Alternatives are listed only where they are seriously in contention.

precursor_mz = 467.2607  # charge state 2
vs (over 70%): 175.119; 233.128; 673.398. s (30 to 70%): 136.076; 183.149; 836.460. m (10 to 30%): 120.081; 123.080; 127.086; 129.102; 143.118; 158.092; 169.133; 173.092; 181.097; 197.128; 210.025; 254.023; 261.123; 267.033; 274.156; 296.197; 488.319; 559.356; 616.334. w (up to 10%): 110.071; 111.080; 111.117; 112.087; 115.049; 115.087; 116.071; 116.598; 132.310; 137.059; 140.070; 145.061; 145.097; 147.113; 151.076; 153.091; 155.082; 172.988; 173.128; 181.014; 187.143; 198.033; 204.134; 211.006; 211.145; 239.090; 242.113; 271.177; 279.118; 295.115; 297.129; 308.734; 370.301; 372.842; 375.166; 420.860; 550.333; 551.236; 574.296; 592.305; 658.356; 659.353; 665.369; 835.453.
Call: PYNATVLR (confidence 99%)
Chemical formula: C42H68N12O12 | Calculated monoisotopic mass: 932.5080 Da | Precursor error: -1.2 ppm | Explained intensity: 53% | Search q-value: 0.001 | Measured neutral mass: 932.507 Da | Order not fixed by the main ion series: T5-L7
Fragment ions: Imm-R-NH3 (112.087), Imm-Y (136.076), internal AT-CO (145.097), internal AT-H2O (155.082), y1-NH3 (158.092), internal AT (173.092), y1 (175.119), a2 (233.128), b2 (261.123), y2-NH3 (271.177), b3 (375.166), y4 (488.319), y5 (559.356), y6 (673.398), y7 (836.460)

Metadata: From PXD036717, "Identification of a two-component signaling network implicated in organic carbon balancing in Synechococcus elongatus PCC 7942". The sample originates from Synechococcus elongatus PCC 7942 = FACHB-805. Recorded for this sample: strain: PCC 7942; material: cells; genotype: sucrose export strain (CscB-SPS); extract: streptavidin-enriched biotinylated proteins; comparison: ManS-APEX2 bait versus parent strain without fusion. Protease for the digest: trypsin. Note that the instrument was Q Exactive. The peak lists were processed by MaxQuant, which moves fragments of known charge to their 1+ m/z.